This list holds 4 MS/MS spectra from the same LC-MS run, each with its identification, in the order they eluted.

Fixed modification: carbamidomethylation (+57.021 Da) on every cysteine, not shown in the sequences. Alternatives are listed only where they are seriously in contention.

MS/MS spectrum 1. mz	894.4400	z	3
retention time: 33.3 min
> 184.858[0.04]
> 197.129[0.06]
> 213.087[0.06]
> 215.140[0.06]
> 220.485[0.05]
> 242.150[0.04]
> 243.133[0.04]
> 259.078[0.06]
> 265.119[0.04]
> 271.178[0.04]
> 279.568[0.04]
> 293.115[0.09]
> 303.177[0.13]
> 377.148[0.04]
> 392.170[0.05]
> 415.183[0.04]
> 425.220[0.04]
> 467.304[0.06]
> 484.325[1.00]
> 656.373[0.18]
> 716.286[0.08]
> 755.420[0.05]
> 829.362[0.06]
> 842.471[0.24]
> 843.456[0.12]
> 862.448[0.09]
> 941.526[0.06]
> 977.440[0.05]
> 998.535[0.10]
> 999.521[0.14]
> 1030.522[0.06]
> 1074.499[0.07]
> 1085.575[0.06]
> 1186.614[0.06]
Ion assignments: y4 at 484.325 | y6 at 656.373 | y8 at 842.471 | y9 at 941.526 | y11 at 1085.575 | b2 at 243.133 | b4 at 415.183 | b10 at 1074.499 | y2-NH3 at 271.178 | y4-NH3 at 467.304 | b7-H2O at 716.286 | b8-H2O at 829.362 | a2 at 215.140 | int(PV) at 197.129 | int(DP) at 213.087 | int(IQ) at 242.150 | int(YE-CO) at 265.119 | int(YE) at 293.115
What it could be: {"LEGDM[+15.9949]ATIQVYEETSGVSVGDPVLR": "90%"}
Elemental formula: C114H185N29O43S
Mass error: +3.0 ppm
Protein: V-type proton ATPase catalytic subunit A (Atp6v1a, P50516)
Order not fixed by the main ion series: L1-E2, G3-D4, M5-V10, Y11-T14, S15-G16, S18-V19, G20-D21, P22-R25

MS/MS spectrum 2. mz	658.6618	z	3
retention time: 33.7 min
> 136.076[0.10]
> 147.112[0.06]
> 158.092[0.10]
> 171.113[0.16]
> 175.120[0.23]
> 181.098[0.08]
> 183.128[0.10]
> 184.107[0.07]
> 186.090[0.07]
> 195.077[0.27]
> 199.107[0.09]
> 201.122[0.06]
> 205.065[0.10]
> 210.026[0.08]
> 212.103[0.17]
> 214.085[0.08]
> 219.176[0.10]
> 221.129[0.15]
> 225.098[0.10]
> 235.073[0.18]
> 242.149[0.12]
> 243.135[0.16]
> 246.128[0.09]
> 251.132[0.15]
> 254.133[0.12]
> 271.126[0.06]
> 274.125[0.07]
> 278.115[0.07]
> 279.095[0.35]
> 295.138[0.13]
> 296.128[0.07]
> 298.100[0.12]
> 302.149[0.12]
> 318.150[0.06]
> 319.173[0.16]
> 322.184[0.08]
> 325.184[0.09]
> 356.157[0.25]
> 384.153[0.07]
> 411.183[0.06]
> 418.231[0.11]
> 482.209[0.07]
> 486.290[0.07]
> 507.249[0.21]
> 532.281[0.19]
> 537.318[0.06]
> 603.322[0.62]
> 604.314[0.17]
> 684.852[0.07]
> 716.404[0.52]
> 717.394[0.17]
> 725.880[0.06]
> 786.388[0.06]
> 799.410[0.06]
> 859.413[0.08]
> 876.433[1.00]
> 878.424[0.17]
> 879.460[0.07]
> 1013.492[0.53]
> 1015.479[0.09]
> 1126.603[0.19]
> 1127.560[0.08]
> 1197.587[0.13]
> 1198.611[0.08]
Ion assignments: y1 at 175.120 | y3 at 319.173 | y5 at 532.281 | y6 at 603.322 | y7 at 716.404 | y8 at 876.433 | y9 at 1013.492 | y9²⁺ at 507.249 | b2 at 212.103 | y1-NH3 at 158.092 | y3-NH3 at 302.149 | y8-NH3 at 859.413 | b2-NH3 at 195.077 | b3-H2O at 295.138 | b3-NH3 at 296.128 | a2 at 184.107 | int(GL) at 171.113 | int(PT-H2O) at 181.098 | int(PT) at 199.107 | int(M[+15.9949]G) at 205.065 | int(GLA) at 242.149 | int(M[+15.9949]GL) at 318.150 | int(ALH) at 322.184 | int(LHC) at 411.183
What it could be: {"NPTFM[+15.9949]GLALHCIANVGSR": "90%"}
Elemental formula: C84H136N26O25S2
Mass error: +1.2 ppm
Protein: AP-2 complex subunit alpha-2 (Ap2a2, P17427)
Order not fixed by the main ion series: N1-P2, T3-L9, N14-V15, G16-S17

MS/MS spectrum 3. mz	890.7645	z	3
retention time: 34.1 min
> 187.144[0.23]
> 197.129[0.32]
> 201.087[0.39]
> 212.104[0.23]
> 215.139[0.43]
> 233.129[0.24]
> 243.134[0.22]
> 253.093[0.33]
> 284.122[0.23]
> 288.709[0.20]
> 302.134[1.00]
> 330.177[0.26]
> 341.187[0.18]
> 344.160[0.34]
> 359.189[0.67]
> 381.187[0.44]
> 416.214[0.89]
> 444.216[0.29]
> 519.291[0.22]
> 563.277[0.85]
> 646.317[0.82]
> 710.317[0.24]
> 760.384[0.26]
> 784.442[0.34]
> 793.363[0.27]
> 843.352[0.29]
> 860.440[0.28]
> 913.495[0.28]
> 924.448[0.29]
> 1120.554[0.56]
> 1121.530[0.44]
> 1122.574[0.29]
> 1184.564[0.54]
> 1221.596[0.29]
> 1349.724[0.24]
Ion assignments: y3 at 359.189 | y4 at 416.214 | y5 at 563.277 | y6 at 710.317 | y8 at 924.448 | y10 at 1184.564 | b3 at 302.134 | y6-CH4SO at 646.317 | b3-H2O at 284.122 | int(HDK) at 381.187
What it could be: {"TAELSLDQFHDKTPYTIM[+15.9949]FGPDK": "90%"}
Elemental formula: C120H180N28O39S
Mass error: +1.3 ppm
Protein: Calnexin (Canx, P35564)
Order not fixed by the main ion series: T1-E3, L4-T13, P14-Y15, T16-I17, P21-K23

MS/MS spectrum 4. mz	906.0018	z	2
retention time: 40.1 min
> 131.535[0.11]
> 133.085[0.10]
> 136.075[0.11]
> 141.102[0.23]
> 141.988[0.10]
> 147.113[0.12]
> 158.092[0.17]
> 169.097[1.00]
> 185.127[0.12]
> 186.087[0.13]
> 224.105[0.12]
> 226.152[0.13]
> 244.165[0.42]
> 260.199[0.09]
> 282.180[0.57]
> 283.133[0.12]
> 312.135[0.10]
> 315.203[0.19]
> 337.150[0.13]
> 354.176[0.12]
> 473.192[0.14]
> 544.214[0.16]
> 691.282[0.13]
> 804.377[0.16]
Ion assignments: y1 at 147.113 | y2 at 244.165 | y3 at 315.203 | b2 at 186.087 | b4 at 354.176 | y2-H2O at 226.152 | b4-NH3 at 337.150 | a2 at 158.092 | int(PAI) at 282.180
What it could be: {"NAPAIIFIDELDAIAPK": "90%"}
Elemental formula: C84H135N19O25
Mass error: +0.8 ppm
Protein: Transitional endoplasmic reticulum ATPase (Vcp, Q01853)
Order not fixed by the main ion series: N1-A2, P3-A4, I5-I14

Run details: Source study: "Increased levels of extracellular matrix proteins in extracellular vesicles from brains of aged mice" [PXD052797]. The biological material was derived from Mus musculus. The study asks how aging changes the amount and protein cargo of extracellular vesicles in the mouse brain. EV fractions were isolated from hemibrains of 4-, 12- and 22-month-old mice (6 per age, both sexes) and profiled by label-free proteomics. Hemibrains collagenase-digested, differential centrifugation, sucrose gradient ultracentrifugation (EV fraction 2); 5 µg protein SDS-PAGE, three gel fractions per lane, trypsin digestion; LC-MS/MS on Q Exactive HF-X; spectral counting. Sample conditions: strain: C57BL/6J; material: brain extracellular vesicles. The protease used was trypsin.